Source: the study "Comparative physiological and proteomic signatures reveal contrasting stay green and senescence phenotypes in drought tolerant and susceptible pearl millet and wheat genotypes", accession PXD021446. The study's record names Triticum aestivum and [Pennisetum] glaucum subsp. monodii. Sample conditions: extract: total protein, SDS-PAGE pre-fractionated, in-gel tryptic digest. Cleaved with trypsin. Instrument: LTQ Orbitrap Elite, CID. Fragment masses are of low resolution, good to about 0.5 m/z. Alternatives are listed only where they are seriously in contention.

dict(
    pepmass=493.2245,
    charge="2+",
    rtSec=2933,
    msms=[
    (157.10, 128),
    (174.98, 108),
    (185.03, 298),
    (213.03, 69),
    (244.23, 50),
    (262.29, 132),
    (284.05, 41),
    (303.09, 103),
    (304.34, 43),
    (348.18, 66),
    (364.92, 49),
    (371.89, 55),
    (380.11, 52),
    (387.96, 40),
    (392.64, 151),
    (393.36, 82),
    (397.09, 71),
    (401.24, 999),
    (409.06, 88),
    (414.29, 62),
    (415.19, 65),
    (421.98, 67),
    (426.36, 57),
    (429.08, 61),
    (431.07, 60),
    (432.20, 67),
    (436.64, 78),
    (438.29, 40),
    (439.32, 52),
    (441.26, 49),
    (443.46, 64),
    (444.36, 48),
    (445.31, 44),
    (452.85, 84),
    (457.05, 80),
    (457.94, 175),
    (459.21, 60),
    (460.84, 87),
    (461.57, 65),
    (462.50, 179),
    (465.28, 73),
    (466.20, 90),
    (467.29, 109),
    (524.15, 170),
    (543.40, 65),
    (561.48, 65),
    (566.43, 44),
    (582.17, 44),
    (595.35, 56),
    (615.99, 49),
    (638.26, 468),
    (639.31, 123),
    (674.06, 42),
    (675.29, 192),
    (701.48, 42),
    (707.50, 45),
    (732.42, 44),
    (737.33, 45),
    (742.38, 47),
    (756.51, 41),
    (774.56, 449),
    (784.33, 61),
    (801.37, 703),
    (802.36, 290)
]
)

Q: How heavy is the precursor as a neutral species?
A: Mass (neutral) 984.434 Da, computed as (m/z − 1.00728) × 2.

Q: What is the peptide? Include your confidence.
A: ALYNDM[Oxidation]SR
Match confidence: secure, 99%

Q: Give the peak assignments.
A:
157.10: a2 or y1-H2O
174.98: y1
185.03: b2
262.29: y2
348.18: b3
401.24: y6++
409.06: y3
457.94: y7++
524.15: y4
638.26: y5
639.31: y5 13C
784.33: y6-NH3
801.37: y6
802.36: y6 13C

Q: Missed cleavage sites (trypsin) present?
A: Missed sites: 0.

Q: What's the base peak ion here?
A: m/z 401.24 represents y6++, namely the last 6 residues (YNDMSR), charge 2+.

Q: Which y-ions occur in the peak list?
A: y1, y2, y3, y4, y5, y6 and y7.